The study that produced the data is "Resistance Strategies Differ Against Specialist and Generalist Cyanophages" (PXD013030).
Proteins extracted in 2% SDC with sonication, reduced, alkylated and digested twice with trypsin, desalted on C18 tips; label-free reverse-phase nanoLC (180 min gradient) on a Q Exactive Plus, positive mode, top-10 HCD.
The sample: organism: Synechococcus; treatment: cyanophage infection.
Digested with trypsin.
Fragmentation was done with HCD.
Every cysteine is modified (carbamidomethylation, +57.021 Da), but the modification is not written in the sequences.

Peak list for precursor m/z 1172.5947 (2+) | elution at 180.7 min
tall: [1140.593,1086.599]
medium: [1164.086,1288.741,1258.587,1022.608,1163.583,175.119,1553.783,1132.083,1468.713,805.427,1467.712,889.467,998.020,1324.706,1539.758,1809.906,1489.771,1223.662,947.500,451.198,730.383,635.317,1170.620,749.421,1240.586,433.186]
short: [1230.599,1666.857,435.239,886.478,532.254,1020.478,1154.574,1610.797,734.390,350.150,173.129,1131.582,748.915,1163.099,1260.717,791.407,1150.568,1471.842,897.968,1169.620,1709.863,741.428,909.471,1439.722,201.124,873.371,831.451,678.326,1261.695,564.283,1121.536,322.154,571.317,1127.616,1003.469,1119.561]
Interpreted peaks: 175.119 (y(1) +R) | 322.154 (y(2) +M(+15.99)) | 435.239 (y(3) +L) | 564.283 (y(4) +E) | 635.317 (y(5) +A) | 734.390 (y(6) +V) | 805.427 (y(7) +A) | 1086.599 (y(10) +PAI) | 1223.662 (y(11) +H) | 1324.706 (y(12) +T) | 1439.722 (y(13) +D) | 1553.783 (y(14) +N) | 1666.857 (y(15) +L) | 897.968 (y(16)²⁺ +Q) | 947.500 (y(17)²⁺ +V) | 998.020 (y(18)²⁺ +T) | 350.150 (b(2) +YW) | 451.198 (b(3) +T) | 678.326 (b(5) +VQ) | 791.407 (b(6) +L) | 1020.478 (b(8) +ND) | 1121.536 (b(9) +T) | 1258.587 (b(10) +H) | 1539.758 (b(13) +PAI) | 1610.797 (b(14) +A) | 1709.863 (b(15) +V) | 571.317 (y(5)-CH4SO) | 741.428 (y(7)-CH4SO) | 1022.608 (y(10)-CH4SO) | 1489.771 (y(14)-CH4SO) | 433.186 (b(3)-H2O) | 532.254 (b(4)-H2O) | 1240.586 (b(10)-H2O) | 1230.599 (a(10)) | 1140.593 (precursor-CH4SO²⁺) | 1163.583 (precursor-H2O²⁺) | 1164.086 (precursor-NH3²⁺) | 173.129 (int. TV-CO) | 201.124 (int. TV)
Candidate: YWTVQLNDTHPAIAVAELM(+15.99)R - almost certain
Mods: oxidation on M19; Chemical formula: C105H162N28O31S; Calculated mass: 2343.1682 Da; Precursor error: +2.9 ppm; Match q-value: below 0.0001; Measured neutral mass: 2343.175 Da; Stretches of unproven order: Y1-W2, P11-I13